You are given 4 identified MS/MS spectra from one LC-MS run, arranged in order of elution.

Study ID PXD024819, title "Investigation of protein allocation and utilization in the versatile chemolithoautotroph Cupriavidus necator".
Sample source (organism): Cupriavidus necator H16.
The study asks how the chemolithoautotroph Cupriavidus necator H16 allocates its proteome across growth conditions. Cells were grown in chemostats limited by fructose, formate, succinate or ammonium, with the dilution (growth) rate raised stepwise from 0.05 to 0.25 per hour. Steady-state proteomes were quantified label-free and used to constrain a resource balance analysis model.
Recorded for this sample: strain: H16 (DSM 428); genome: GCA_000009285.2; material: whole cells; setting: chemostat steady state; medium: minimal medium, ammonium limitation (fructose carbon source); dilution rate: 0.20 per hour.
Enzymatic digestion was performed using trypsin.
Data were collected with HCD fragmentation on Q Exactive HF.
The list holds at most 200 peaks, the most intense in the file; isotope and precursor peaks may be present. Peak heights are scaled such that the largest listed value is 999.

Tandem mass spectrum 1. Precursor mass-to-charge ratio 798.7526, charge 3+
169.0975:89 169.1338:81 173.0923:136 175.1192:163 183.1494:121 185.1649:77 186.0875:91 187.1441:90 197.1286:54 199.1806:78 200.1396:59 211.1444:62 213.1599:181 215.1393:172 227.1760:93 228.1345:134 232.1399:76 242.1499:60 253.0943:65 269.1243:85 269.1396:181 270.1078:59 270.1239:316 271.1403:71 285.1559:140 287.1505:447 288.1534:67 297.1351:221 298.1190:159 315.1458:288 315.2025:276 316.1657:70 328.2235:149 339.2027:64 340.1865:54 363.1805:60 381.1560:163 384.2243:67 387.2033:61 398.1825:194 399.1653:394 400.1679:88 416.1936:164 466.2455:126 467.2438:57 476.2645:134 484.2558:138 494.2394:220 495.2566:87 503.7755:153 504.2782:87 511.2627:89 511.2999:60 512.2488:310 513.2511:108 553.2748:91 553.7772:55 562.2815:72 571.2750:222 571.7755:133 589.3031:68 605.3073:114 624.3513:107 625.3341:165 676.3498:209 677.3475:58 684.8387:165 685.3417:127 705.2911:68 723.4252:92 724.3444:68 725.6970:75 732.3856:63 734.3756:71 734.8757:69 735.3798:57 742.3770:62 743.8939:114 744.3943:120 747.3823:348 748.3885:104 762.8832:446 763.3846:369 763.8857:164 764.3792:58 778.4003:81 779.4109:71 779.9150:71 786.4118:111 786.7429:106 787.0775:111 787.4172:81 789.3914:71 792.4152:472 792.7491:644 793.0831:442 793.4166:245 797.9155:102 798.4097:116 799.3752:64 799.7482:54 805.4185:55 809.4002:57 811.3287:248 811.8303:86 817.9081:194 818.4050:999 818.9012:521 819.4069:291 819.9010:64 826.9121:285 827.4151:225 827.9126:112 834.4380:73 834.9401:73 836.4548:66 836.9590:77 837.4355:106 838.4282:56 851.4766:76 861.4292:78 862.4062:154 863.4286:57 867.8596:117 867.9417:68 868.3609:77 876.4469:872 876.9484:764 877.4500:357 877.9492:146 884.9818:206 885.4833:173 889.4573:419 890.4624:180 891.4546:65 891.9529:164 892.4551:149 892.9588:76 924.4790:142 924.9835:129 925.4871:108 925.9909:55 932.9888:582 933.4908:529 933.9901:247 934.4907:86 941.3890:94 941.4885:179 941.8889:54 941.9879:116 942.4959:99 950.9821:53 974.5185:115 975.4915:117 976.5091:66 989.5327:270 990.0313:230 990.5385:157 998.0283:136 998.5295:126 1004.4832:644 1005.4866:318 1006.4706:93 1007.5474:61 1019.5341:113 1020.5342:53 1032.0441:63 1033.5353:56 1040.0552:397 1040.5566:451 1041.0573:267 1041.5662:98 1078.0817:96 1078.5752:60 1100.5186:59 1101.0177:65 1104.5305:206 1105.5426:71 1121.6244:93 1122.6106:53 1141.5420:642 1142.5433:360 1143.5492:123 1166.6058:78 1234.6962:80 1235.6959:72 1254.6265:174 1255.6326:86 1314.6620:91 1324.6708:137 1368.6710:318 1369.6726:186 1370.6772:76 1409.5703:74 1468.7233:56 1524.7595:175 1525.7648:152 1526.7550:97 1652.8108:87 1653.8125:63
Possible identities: {"QWTLLVQGVNLHDAAAAELMGR selected as M+1": "99%"}
Modified residues: none | Calculated mass: 2392.2321 Da | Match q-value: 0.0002
Fragment assignments: 175.1192: y1+; 185.1649: internal LV-CO; 186.0875: internal QG; 187.1441: internal TL-CO; 197.1286: internal TL-H2O; 199.1806: internal LL-CO; 200.1396: internal VQ-CO; 213.1599: internal LV; 215.1393: internal TL; 227.1760: internal LL; 228.1345: internal VQ; 232.1399: y2+; 253.0943: internal HD; 271.1403: internal GVN; 285.1559: internal VQG; 287.1505: a2+; 288.1534: a2+ M+1; 297.1351: b2-H2O+; 298.1190: b2-NH3+; 315.1458: b2+; 328.2235: internal TLL; 363.1805: y3+; 384.2243: internal VQGV; 398.1825: b3-H2O+; 399.1653: b3-NH3+; 400.1679: b3-NH3+ M+1; 416.1936: b3+; 476.2645: y4+; 511.2627: b4-H2O+; 512.2488: b4-NH3+; 513.2511: b4-NH3+ M+1; 571.2750: y11++; 571.7755: y11++ M+1; 605.3073: y5+; 624.3513: b5-H2O+; 625.3341: b5-NH3+; 676.3498: y6+; 677.3475: y6+ M+1; 684.8387: y13++; 685.3417: y13++ M+1; 723.4252: b6-H2O+; 734.3756: y14++; 734.8757: y14++ M+1; 735.3798: y14++ M+2; 743.8939: b13-H2O++; 744.3943: b13-H2O++ M+1; 747.3823: y7+; 748.3885: y7+ M+1; 762.8832: y15++; 763.3846: y15++ M+1; 763.8857: y15++ M+2; 792.4152: precursor-H2O+++; 792.7491: precursor-H2O+++ M+1; 793.0831: precursor-H2O+++ M+2; 793.4166: precursor-H2O+++ M+3; 817.9081: y16-H2O++; 818.4050: y16-H2O++ M+1; 818.9012: y16-H2O++ M+2; 819.4069: y16-H2O++ M+3; 826.9121: y16++; 827.4151: y16++ M+1; 827.9126: y16++ M+2; 851.4766: b7-H2O+; 867.9417: y17-NH3++; 876.4469: y17++; 876.9484: y17++ M+1; 877.4500: y17++ M+2; 877.9492: y17++ M+3; 889.4573: y9+; 890.4624: y9+ M+1; 924.4790: y18-NH3++; 924.9835: y18-NH3++ M+1; 925.4871: y18-NH3++ M+2; 925.9909: y18-NH3++ M+3; 932.9888: y18++; 933.4908: y18++ M+1; 933.9901: y18++ M+2; 934.4907: y18++ M+3; 950.9821: b18-NH3++; 989.5327: y19++; 990.0313: y19++ M+1; 990.5385: y19++ M+2; 1004.4832: y10+; 1005.4866: y10+ M+1; 1040.0552: y20++; 1040.5566: y20++ M+1; 1041.0573: y20++ M+2; 1041.5662: y20++ M+3; 1141.5420: y11+; 1142.5433: y11+ M+1; 1143.5492: y11+ M+2; 1234.6962: b11-H2O+; 1235.6959: b11-H2O+ M+1; 1254.6265: y12+; 1255.6326: y12+ M+1; 1368.6710: y13+; 1369.6726: y13+ M+1; 1370.6772: y13+ M+2; 1524.7595: y15+; 1525.7648: y15+ M+1; 1526.7550: y15+ M+2; 1652.8108: y16+; 1653.8125: y16+ M+1

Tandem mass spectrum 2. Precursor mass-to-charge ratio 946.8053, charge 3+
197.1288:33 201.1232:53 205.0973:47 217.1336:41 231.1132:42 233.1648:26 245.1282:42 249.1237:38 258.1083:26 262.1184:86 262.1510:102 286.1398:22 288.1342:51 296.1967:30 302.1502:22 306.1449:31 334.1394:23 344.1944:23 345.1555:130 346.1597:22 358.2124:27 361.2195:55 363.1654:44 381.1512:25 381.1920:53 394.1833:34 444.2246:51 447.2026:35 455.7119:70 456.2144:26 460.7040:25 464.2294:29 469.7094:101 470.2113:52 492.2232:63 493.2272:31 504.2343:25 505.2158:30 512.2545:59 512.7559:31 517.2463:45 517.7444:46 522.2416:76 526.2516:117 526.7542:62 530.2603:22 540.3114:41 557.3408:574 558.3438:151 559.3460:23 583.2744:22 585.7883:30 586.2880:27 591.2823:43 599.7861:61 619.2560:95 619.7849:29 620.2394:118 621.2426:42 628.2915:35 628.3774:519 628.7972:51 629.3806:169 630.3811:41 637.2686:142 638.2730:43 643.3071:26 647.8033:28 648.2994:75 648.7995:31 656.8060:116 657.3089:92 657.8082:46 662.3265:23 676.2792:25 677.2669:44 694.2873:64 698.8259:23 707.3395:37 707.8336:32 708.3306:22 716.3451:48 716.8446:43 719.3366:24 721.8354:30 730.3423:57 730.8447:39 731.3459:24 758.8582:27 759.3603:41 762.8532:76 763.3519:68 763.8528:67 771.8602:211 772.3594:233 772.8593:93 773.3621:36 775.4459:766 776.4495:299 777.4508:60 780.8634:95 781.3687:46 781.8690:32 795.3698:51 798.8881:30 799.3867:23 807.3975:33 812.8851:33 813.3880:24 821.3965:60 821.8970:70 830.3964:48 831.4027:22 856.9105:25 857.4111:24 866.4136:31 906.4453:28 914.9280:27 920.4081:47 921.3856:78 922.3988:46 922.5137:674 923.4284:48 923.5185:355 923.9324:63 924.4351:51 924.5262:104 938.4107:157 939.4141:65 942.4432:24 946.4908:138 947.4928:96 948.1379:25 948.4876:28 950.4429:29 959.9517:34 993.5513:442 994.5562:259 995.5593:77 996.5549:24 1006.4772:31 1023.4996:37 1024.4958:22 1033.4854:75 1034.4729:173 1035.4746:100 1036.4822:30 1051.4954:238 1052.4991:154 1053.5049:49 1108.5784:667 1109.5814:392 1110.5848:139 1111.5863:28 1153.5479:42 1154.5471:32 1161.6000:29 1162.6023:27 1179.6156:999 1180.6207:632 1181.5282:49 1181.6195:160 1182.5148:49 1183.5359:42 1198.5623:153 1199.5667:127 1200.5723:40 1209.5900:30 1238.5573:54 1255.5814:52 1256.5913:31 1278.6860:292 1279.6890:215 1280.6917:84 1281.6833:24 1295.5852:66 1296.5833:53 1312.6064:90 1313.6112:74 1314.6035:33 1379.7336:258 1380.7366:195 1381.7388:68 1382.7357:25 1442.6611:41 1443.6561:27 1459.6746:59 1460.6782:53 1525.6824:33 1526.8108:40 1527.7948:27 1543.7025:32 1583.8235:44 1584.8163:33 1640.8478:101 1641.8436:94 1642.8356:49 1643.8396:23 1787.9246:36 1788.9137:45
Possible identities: {"QQHGAN[Deamidated]GPFLFGGFTVADAFFAPVVSR": "98%"}
Modified residues: deamidation on N6 | Calculated mass: 2837.3925 Da | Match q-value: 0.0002 | Taxon: Cupriavidus necator
Fragment assignments: 197.1288: internal PV; 201.1232: internal TV; 205.0973: internal FG; 217.1336: internal PF-CO; 231.1132: internal FT-H2O; 245.1282: internal PF; 249.1237: internal FT; 258.1083: internal ADA; 262.1184: internal FGG; 262.1510: y2+; 286.1398: internal VAD; 288.1342: internal GFT-H2O; 296.1967: internal PVV; 302.1502: internal GPF; 306.1449: internal GFT; 334.1394: internal DAF; 344.1944: y3-NH3+; 358.2124: internal PFL; 361.2195: y3+; 363.1654: internal GGFT; 381.1512: internal HGAN[Deamidated]; 394.1833: b3+; 460.7040: b9-H2O++; 469.7094: b9++; 470.2113: b9++ M+1; 504.2343: b5-H2O+; 505.2158: b5-NH3+; 517.2463: b10-H2O++; 517.7444: b10-H2O++ M+1; 522.2416: b5+; 526.2516: b10++; 526.7542: b10++ M+1; 540.3114: y5-NH3+; 557.3408: y5+; 558.3438: y5+ M+1; 559.3460: y5+ M+2; 599.7861: b11++; 619.2560: b6-H2O+; 619.7849: b12-NH3++; 620.2394: b6-NH3+; 621.2426: b6-NH3+ M+1; 628.2915: b12++; 628.3774: y6+; 628.7972: b12++ M+1; 629.3806: y6+ M+1; 630.3811: y6+ M+2; 637.2686: b6+; 638.2730: b6+ M+1; 647.8033: b13-H2O++; 648.2994: b13-NH3++; 648.7995: b13-NH3++ M+1; 656.8060: b13++; 657.3089: b13++ M+1; 657.8082: b13++ M+2; 676.2792: b7-H2O+; 677.2669: b7-NH3+; 694.2873: b7+; 730.3423: b14++; 730.8447: b14++ M+1; 731.3459: b14++ M+2; 771.8602: b15-H2O++; 772.3594: b15-H2O++ M+1; 772.8593: b15-H2O++ M+2; 773.3621: b15-H2O++ M+3; 775.4459: y7+; 776.4495: y7+ M+1; 777.4508: y7+ M+2; 780.8634: b15++; 781.3687: b15++ M+1; 781.8690: b15++ M+2; 821.3965: b16-H2O++; 821.8970: b16-H2O++ M+1; 830.3964: b16++; 856.9105: b17-H2O++; 857.4111: b17-H2O++ M+1; 920.4081: b9-H2O+; 921.3856: b9-NH3+; 922.5137: y8+; 923.4284: b18++; 923.5185: y8+ M+1; 923.9324: b18++ M+1; 924.4351: b18++ M+2; 924.5262: y8+ M+2; 938.4107: b9+; 939.4141: b9+ M+1; 950.4429: b19-NH3++; 993.5513: y9+; 994.5562: y9+ M+1; 995.5593: y9+ M+2; 996.5549: y9+ M+3; 1023.4996: a10+; 1024.4958: a10+ M+1; 1033.4854: b10-H2O+; 1034.4729: b10-NH3+; 1035.4746: b10-NH3+ M+1; 1036.4822: b10-NH3+ M+2; 1051.4954: b10+; 1052.4991: b10+ M+1; 1053.5049: b10+ M+2; 1108.5784: y10+; 1109.5814: y10+ M+1; 1110.5848: y10+ M+2; 1111.5863: y10+ M+3; 1161.6000: y11-H2O+; 1162.6023: y11-H2O+ M+1; 1179.6156: y11+; 1180.6207: y11+ M+1; 1181.5282: b11-NH3+; 1181.6195: y11+ M+2; 1198.5623: b11+; 1199.5667: b11+ M+1; 1200.5723: b11+ M+2; 1238.5573: b12-NH3+; 1255.5814: b12+; 1256.5913: b12+ M+1; 1278.6860: y12+; 1279.6890: y12+ M+1; 1280.6917: y12+ M+2; 1295.5852: b13-NH3+; 1296.5833: b13-NH3+ M+1; 1312.6064: b13+; 1313.6112: b13+ M+1; 1314.6035: b13+ M+2; 1379.7336: y13+; 1380.7366: y13+ M+1; 1381.7388: y13+ M+2; 1382.7357: y13+ M+3; 1442.6611: b14-NH3+; 1443.6561: b14-NH3+ M+1; 1459.6746: b14+; 1460.6782: b14+ M+1; 1526.8108: y14+; 1543.7025: b15-NH3+; 1583.8235: y15+; 1584.8163: y15+ M+1; 1640.8478: y16+; 1641.8436: y16+ M+1; 1642.8356: y16+ M+2; 1643.8396: y16+ M+3; 1787.9246: y17+; 1788.9137: y17+ M+1

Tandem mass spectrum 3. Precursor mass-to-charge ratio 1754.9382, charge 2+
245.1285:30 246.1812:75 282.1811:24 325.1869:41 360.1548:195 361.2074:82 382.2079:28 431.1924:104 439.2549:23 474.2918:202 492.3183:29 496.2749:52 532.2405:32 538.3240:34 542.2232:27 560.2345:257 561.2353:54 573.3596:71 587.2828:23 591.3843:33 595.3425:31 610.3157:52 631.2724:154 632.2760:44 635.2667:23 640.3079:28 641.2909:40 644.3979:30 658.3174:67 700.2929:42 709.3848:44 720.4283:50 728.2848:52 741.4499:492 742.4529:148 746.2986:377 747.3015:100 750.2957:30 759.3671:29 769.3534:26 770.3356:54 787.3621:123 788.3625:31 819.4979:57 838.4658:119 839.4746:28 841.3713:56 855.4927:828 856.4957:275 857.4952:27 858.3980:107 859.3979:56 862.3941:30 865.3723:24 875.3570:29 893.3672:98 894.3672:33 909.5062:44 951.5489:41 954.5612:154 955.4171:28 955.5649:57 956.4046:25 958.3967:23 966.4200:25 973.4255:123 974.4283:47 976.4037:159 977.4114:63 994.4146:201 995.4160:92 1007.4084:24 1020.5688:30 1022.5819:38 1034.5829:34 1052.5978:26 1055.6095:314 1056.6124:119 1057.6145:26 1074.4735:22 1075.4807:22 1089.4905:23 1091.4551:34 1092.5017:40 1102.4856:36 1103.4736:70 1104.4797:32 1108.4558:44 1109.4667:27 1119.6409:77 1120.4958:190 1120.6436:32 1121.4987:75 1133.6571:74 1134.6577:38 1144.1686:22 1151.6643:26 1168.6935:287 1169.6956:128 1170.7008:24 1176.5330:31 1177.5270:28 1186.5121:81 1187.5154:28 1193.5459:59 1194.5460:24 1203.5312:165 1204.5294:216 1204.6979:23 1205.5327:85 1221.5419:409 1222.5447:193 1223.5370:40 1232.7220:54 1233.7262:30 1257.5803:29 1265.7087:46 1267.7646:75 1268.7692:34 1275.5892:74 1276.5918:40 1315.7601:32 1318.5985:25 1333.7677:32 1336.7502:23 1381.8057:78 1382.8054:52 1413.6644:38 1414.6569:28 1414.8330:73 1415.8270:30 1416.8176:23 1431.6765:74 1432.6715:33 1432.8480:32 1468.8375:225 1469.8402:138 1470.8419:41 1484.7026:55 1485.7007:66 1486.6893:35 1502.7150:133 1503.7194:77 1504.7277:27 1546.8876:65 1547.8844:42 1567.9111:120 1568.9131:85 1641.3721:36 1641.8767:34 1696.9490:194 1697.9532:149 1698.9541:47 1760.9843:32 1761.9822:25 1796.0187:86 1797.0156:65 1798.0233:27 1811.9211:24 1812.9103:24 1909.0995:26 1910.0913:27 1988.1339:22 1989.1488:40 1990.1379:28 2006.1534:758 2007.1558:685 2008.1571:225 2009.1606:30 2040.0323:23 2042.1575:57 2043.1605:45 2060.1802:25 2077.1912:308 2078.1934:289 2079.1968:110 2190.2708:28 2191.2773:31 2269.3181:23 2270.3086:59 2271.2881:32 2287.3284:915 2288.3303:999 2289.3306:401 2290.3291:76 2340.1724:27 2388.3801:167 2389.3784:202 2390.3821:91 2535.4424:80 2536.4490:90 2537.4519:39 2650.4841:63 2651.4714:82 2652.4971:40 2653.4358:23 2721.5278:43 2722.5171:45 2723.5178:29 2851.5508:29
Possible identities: {"NLPFDAEADFTPIAPLVEVSNVLTVNPAVLDVK selected as M+1": "99%"}
Modified residues: none | Calculated mass: 3506.8549 Da | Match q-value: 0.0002 | Taxon: Cupriavidus necator
Fragment assignments: 245.1285: internal PF; 246.1812: y2+; 282.1811: internal PIA; 325.1869: b3+; 360.1548: internal PFD; 361.2074: y3+; 382.2079: internal VNPA; 431.1924: internal PFDA; 439.2549: internal PLVE; 474.2918: y4+; 492.3183: internal PIAPL; 496.2749: internal PAVLD; 538.3240: internal PLVEV; 560.2345: internal PFDAE; 561.2353: internal PFDAE M+1; 573.3596: y5+; 587.2828: b5+; 591.3843: internal PIAPLV; 595.3425: internal PAVLDV; 631.2724: internal PFDAEA; 632.2760: internal PFDAEA M+1; 640.3079: b6-H2O+; 641.2909: b6-NH3+; 644.3979: y6+; 658.3174: b6+; 741.4499: y7+; 742.4529: y7+ M+1; 759.3671: a7+; 769.3534: b7-H2O+; 770.3356: b7-NH3+; 787.3621: b7+; 788.3625: b7+ M+1; 838.4658: y8-NH3+; 839.4746: y8-NH3+ M+1; 841.3713: b8-NH3+; 855.4927: y8+; 856.4957: y8+ M+1; 857.4952: y8+ M+2; 858.3980: b8+; 859.3979: b8+ M+1; 954.5612: y9+; 955.4171: b9-H2O+; 955.5649: y9+ M+1; 956.4046: b9-NH3+; 973.4255: b9+; 974.4283: b9+ M+1; 1055.6095: y10+; 1056.6124: y10+ M+1; 1057.6145: y10+ M+2; 1092.5017: a10+; 1102.4856: b10-H2O+; 1103.4736: b10-NH3+; 1104.4797: b10-NH3+ M+1; 1120.4958: b10+; 1121.4987: b10+ M+1; 1144.1686: y22++; 1151.6643: y11-NH3+; 1168.6935: y11+; 1169.6956: y11+ M+1; 1170.7008: y11+ M+2; 1193.5459: a11+; 1194.5460: a11+ M+1; 1203.5312: b11-H2O+; 1204.5294: b11-H2O+ M+1; 1205.5327: b11-H2O+ M+2; 1221.5419: b11+; 1222.5447: b11+ M+1; 1267.7646: y12+; 1268.7692: y12+ M+1; 1318.5985: b12+; 1381.8057: y13+; 1382.8054: y13+ M+1; 1413.6644: b13-H2O+; 1414.6569: b13-H2O+ M+1; 1431.6765: b13+; 1432.6715: b13+ M+1; 1468.8375: y14+; 1469.8402: y14+ M+1; 1470.8419: y14+ M+2; 1484.7026: b14-H2O+; 1485.7007: b14-NH3+; 1502.7150: b14+; 1503.7194: b14+ M+1; 1504.7277: b14+ M+2; 1567.9111: y15+; 1568.9131: y15+ M+1; 1696.9490: y16+; 1697.9532: y16+ M+1; 1698.9541: y16+ M+2; 1796.0187: y17+; 1797.0156: y17+ M+1; 1798.0233: y17+ M+2; 1811.9211: b17+; 1812.9103: b17+ M+1; 1909.0995: y18+; 1910.0913: y18+ M+1; 1988.1339: y19-H2O+; 1989.1488: y19-H2O+ M+1; 1990.1379: y19-H2O+ M+2; 2006.1534: y19+; 2007.1558: y19+ M+1; 2008.1571: y19+ M+2; 2009.1606: y19+ M+3; 2040.0323: b19+; 2060.1802: y20-NH3+; 2077.1912: y20+; 2078.1934: y20+ M+1; 2079.1968: y20+ M+2; 2190.2708: y21+; 2191.2773: y21+ M+1; 2269.3181: y22-H2O+; 2270.3086: y22-NH3+; 2287.3284: y22+; 2288.3303: y22+ M+1; 2289.3306: y22+ M+2; 2290.3291: y22+ M+3; 2340.1724: b22+; 2388.3801: y23+; 2389.3784: y23+ M+1; 2390.3821: y23+ M+2; 2535.4424: y24+; 2536.4490: y24+ M+1; 2537.4519: y24+ M+2; 2650.4841: y25+; 2651.4714: y25+ M+1; 2721.5278: y26+; 2722.5171: y26+ M+1; 2723.5178: y26+ M+2

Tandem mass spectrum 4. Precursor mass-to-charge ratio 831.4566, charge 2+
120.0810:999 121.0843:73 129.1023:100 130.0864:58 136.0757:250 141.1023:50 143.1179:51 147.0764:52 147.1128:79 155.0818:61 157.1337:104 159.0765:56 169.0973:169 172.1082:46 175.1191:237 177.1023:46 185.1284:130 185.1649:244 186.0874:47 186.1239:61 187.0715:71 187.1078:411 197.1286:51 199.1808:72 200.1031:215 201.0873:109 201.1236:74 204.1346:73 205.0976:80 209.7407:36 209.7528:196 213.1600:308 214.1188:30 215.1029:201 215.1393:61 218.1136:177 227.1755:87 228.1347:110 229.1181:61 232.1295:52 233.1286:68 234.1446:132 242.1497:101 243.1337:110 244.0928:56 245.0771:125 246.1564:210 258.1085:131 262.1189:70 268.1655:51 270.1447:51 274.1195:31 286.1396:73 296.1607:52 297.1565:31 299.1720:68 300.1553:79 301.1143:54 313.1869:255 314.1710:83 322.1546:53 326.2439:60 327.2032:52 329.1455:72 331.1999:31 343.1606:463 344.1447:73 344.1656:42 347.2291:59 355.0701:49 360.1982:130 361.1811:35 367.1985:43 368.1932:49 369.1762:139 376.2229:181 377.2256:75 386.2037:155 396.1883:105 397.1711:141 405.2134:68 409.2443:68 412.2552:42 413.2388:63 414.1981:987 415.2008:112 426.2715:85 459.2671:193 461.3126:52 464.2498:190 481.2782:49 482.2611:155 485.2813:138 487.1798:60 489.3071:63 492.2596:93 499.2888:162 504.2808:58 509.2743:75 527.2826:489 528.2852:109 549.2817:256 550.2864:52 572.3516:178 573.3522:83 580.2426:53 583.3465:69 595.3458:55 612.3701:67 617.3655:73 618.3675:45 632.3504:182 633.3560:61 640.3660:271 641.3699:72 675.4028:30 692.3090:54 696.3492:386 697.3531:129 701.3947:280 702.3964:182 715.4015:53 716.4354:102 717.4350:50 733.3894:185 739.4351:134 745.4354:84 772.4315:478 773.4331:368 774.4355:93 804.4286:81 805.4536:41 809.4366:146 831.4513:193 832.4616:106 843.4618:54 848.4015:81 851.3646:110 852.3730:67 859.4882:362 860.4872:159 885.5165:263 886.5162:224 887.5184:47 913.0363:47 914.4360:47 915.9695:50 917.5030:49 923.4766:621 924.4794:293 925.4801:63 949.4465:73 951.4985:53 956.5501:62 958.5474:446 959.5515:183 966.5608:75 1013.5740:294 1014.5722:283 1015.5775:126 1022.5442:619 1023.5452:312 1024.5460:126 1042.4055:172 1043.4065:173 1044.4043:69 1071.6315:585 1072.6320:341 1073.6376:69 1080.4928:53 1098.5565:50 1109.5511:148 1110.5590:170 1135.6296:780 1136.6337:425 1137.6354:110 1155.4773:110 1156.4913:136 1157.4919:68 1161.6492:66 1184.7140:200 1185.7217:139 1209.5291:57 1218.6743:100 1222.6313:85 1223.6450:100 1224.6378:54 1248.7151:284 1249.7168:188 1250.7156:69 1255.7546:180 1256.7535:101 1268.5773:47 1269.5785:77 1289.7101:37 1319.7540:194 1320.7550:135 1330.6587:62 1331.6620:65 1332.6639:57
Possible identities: {"N[Deamidated]VQAILVNIFGGIM[Oxidation]R": "98%"}
Modified residues: deamidation on N1 and oxidation on M14 | Calculated mass: 1660.8971 Da | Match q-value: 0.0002 | Taxon: Cupriavidus necator
Fragment assignments: 120.0810: imm(F); 121.0843: imm(F) M+1; 157.1337: internal AI-CO; 172.1082: internal QA-CO; 175.1191: y1+; 177.1023: internal FG-CO; 185.1284: internal AI; 185.1649: internal LV-CO; 186.1239: internal VN-CO; 187.1078: a2+; 199.1808: internal IL-CO; 200.1031: internal QA; 205.0976: internal FG; 213.1600: internal LV; 214.1188: internal VN; 215.1029: b2+; 227.1755: internal IL; 228.1347: internal VQ; 262.1189: internal FGG; 299.1720: internal VQA; 313.1869: internal QAI; 322.1546: y2+; 326.2439: internal ILV; 327.2032: internal LVN; 343.1606: b3+; 344.1656: b3+ M+1; 386.2037: a4+; 396.1883: b4-H2O+; 397.1711: b4-NH3+; 412.2552: internal VQAI; 414.1981: b4+; 415.2008: b4+ M+1; 426.2715: internal QAIL; 485.2813: y5-CH4SO+; 492.2596: y4+; 499.2888: a5+; 509.2743: b5-H2O+; 527.2826: b5+; 528.2852: b5+ M+1; 549.2817: y5+; 550.2864: y5+ M+1; 612.3701: a6+; 632.3504: y6-CH4SO+; 633.3560: y6-CH4SO+ M+1; 640.3660: b6+; 641.3699: b6+ M+1; 696.3492: y6+; 697.3531: y6+ M+1; 739.4351: b7+; 745.4354: y7-CH4SO+; 809.4366: y7+; 831.4513: precursor++; 923.4766: y8+; 924.4794: y8+ M+1; 925.4801: y8+ M+2; 958.5474: y9-CH4SO+; 959.5515: y9-CH4SO+ M+1; 966.5608: b9+; 1022.5442: y9+; 1023.5452: y9+ M+1; 1024.5460: y9+ M+2; 1071.6315: y10-CH4SO+; 1072.6320: y10-CH4SO+ M+1; 1073.6376: y10-CH4SO+ M+2; 1135.6296: y10+; 1136.6337: y10+ M+1; 1137.6354: y10+ M+2; 1184.7140: y11-CH4SO+; 1185.7217: y11-CH4SO+ M+1; 1248.7151: y11+; 1249.7168: y11+ M+1; 1250.7156: y11+ M+2; 1255.7546: y12-CH4SO+; 1256.7535: y12-CH4SO+ M+1; 1319.7540: y12+; 1320.7550: y12+ M+1